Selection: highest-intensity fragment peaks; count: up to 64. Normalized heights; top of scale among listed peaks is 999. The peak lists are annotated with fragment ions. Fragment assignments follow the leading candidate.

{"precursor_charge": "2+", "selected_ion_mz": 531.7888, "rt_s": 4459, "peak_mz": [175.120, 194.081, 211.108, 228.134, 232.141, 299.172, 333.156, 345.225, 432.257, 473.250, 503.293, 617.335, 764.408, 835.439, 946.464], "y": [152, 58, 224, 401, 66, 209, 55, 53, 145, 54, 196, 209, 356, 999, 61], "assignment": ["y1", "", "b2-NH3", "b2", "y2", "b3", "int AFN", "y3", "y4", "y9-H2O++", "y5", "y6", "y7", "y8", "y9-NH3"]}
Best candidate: VQAFNASIGR
Reliability: 99%
Modifications: none; Formula: C46H75N15O14; Precursor error: +1.2 ppm; Explained intensity: 98%; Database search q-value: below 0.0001; Taxon: Pseudomonas aeruginosa; Measured neutral mass: 1061.563 Da

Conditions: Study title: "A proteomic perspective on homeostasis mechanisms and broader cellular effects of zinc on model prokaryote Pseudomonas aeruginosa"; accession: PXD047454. Sampled organism(s): Pseudomonas aeruginosa PAO1. Recorded for this sample: material: cells; medium: M9 minimal medium; time: 16 h (mid-log phase). Digest: trypsin. The instrument in this experiment was Q Exactive.